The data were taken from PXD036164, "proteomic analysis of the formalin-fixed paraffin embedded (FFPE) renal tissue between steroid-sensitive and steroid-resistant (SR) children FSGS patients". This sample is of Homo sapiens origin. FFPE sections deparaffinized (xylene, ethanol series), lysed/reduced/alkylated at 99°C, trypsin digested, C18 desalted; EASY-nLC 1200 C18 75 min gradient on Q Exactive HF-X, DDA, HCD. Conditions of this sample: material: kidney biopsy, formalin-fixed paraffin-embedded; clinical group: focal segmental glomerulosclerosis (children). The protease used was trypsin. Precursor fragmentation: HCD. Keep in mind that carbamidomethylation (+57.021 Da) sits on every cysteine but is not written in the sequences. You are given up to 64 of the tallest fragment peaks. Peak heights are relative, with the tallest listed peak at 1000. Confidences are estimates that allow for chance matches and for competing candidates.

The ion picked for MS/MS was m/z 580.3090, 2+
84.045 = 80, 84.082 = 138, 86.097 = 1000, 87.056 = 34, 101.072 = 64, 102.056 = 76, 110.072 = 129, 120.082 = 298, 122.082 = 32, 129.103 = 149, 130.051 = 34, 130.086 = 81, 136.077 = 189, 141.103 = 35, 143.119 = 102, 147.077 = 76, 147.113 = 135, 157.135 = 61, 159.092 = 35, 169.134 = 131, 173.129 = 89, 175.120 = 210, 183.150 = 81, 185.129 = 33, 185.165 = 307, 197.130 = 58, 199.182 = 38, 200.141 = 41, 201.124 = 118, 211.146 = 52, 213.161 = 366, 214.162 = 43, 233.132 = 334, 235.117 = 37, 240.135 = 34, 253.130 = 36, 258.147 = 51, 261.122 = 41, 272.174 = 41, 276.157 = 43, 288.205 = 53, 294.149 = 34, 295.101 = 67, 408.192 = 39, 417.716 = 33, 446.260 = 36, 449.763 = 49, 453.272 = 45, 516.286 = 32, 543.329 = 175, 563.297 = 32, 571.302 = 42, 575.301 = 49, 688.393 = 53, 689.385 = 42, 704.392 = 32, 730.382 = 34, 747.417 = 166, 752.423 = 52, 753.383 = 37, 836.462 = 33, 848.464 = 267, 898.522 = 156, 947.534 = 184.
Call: none found